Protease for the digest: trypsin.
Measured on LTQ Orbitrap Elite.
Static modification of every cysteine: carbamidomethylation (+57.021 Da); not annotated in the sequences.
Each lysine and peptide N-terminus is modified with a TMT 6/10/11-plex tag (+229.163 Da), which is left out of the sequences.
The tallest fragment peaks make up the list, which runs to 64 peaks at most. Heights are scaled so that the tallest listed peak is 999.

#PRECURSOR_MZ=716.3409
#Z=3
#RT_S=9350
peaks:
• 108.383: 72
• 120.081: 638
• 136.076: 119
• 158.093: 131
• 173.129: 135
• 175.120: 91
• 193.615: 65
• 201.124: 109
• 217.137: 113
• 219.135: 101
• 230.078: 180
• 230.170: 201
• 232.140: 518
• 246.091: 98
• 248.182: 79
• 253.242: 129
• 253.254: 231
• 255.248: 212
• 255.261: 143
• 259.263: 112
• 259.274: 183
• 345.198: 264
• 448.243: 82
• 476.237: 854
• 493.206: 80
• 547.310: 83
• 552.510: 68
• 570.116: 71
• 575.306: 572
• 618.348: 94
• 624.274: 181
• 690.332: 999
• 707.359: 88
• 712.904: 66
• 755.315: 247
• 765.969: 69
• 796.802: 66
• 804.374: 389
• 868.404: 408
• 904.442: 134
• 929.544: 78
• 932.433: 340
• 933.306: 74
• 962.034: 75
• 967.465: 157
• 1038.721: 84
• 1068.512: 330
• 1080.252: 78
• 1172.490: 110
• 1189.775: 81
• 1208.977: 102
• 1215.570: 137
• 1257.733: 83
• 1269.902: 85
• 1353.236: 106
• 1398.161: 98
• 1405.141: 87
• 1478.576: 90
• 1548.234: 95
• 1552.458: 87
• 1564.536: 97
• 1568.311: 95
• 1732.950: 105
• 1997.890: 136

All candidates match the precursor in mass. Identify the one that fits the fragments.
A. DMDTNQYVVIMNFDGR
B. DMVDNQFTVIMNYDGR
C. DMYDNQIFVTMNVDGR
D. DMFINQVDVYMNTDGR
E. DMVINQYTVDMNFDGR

Option B, DMVDNQFTVIMNYDGR.

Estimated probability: 99%
Explained peaks: 120.081 -> Imm-F, 136.076 -> Imm-Y, 158.093 -> y1-NH3, 173.129 -> internal TV-CO, 175.120 -> y1, 201.124 -> internal TV, 230.078 -> internal DN, 230.170 -> whole tag, 232.140 -> y2, 246.091 -> internal MN, 345.198 -> b1, 448.243 -> a2, 476.237 -> b2, 493.206 -> y4-NH3, 547.310 -> a3, 575.306 -> b3, 624.274 -> y5, 690.332 -> b4, 755.315 -> y6, 804.374 -> b5, 868.404 -> y7, 904.442 -> a6, 932.433 -> b6, 967.465 -> y8, 1068.512 -> y9, 1215.570 -> y10